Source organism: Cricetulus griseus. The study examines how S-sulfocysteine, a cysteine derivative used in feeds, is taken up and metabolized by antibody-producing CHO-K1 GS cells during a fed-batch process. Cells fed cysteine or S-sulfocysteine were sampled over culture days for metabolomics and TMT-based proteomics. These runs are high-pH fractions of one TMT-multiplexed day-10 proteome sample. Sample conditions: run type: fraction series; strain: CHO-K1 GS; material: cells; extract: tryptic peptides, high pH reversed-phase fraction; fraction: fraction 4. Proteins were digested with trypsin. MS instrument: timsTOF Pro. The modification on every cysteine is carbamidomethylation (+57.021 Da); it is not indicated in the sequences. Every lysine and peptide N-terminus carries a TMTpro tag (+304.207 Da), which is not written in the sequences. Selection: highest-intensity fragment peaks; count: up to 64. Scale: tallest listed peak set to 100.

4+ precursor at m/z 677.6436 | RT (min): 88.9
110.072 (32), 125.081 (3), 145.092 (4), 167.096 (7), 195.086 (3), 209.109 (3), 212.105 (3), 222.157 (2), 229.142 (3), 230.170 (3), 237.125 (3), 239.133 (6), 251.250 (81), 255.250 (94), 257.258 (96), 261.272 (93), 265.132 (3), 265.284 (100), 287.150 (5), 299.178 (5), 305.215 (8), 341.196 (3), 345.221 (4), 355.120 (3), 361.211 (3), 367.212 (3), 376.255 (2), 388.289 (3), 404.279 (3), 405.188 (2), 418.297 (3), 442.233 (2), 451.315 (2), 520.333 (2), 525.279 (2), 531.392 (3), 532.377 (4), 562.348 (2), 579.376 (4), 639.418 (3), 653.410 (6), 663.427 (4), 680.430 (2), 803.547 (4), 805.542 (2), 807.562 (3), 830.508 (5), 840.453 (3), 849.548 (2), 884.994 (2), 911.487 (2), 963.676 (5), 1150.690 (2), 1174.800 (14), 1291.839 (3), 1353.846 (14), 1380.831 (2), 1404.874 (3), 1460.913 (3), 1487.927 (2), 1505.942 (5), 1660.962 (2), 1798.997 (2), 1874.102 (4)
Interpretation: LLKPNMVTPGHACTQK (90%)
Elemental formula: C101[13C]21H206N26[15N]6O31S2 | Calculated mass: 2706.5495 Da | Intensity explained: 14% | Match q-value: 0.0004 | Protein's organism: Cricetulus griseus
Peak labels: 110.072 immonium H; 1174.800 b5; 305.215 cleaved tag; 653.410 b6++; 830.508 b10++; 1505.942 b8; 963.676 b3; 579.376 y2; 840.453 y4; 418.297 b1; 1404.874 b7; 531.392 b2; 1487.927 b8-H2O; 451.315 y1; 680.430 y3; 562.348 y2-NH3; 911.487 y5